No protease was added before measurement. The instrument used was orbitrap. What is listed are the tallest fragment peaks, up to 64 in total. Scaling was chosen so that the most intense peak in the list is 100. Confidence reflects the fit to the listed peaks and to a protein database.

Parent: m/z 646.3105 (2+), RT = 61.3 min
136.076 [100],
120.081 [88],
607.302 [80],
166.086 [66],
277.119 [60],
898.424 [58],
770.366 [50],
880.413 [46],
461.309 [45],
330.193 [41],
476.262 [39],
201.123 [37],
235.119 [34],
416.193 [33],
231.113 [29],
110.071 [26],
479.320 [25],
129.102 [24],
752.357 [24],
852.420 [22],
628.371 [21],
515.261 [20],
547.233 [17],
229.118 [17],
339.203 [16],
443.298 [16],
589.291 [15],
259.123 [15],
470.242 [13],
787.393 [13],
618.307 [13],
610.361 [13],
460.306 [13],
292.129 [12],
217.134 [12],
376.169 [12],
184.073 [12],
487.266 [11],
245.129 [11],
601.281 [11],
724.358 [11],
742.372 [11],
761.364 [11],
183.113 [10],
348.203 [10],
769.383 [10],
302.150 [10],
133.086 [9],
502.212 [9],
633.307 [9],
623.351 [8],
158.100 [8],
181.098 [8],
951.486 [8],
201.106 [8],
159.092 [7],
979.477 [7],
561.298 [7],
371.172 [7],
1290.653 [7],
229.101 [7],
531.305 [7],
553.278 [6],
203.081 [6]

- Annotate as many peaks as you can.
  166.09 (y1 +F) | 235.12 (b2 +HP) | 348.20 (b3 +I) | 476.26 (b4 +Q) | 607.30 (b5 +M) | 770.37 (b6 +Y) | 898.42 (b7 +Q) | 277.12 (y2-18) | 330.19 (b3-18) | 589.29 (b5-18) | 752.36 (b6-18) | 880.41 (b7-18) | 979.48 (b8-18) | 742.37 (a6) | 201.12 (int(VE-28)) | 229.12 (int(VE)) | 292.13 (int(YQ)) | 339.20 (int(PIQ)) | 470.24 (int(PIQM)) | 633.31 (int(PIQMY)) | 761.36 (int(PIQMYQ)) | 110.07 (Imm-H) | 120.08 (Imm-F) | 136.08 (Imm-Y)

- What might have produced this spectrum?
  HPIQMYQVEF
Reliability: 99%
Also possible: none in contention

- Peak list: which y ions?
  y1.

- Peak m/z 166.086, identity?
  m/z 166.086 is assigned as y1, that is, the last residue (F), charge 1+.

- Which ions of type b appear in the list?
  b2, b3, b4, b5, b6 and b7.

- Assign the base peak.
  The signal at m/z 136.076 is annotated Imm-Y: the immonium ion of tyrosine.